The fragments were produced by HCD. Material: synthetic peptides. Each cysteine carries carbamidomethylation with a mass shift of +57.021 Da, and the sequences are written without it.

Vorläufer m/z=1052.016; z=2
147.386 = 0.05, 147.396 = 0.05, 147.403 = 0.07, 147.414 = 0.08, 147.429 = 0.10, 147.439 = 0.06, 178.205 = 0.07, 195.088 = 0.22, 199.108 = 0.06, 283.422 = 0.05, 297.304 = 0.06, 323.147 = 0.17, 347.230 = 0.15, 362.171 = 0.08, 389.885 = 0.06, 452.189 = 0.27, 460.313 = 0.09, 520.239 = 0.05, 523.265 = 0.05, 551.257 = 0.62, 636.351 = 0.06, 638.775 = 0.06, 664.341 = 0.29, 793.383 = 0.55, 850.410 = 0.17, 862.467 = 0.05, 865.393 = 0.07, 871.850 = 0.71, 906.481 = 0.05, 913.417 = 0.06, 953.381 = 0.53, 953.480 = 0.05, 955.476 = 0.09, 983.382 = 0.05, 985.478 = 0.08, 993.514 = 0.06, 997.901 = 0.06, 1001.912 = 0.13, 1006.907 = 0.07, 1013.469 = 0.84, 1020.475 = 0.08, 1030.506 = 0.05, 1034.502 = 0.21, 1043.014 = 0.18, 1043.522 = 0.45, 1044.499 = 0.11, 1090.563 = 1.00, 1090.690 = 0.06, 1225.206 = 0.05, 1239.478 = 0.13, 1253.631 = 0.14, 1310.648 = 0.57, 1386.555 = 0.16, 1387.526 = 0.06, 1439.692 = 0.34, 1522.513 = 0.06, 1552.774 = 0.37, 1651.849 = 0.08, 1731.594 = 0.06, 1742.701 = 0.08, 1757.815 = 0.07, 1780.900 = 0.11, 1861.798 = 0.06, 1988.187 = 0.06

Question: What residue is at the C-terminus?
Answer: K (lysine).

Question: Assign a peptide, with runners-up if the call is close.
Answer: GHQEVLEGYPSSETELSLK, probability 0.99

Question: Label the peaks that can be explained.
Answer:
- y10, 1090.563
- b9, 1013.469
- b5, 551.257
- y12, 1310.648
- b7, 793.383
- y14, 1552.774
- y13, 1439.692
- b6, 664.341
- b4, 452.189
- b2, 195.088
- precursor-18^2+, 1043.014
- b8, 850.410
- b3, 323.147
- y3, 347.230
- y11, 1253.631
- y16, 1780.900
- y4, 460.313
- a9, 985.478
- y15, 1651.849
- b17-18^2+, 913.417
- y9, 993.514
- a6, 636.351
- y8, 906.481
- a5, 523.265

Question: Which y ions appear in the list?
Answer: y3, y4, y8, y9, y10, y11, y12, y13, y14, y15 and y16.

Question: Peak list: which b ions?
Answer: b2, b3, b4, b5, b6, b7, b8 and b9.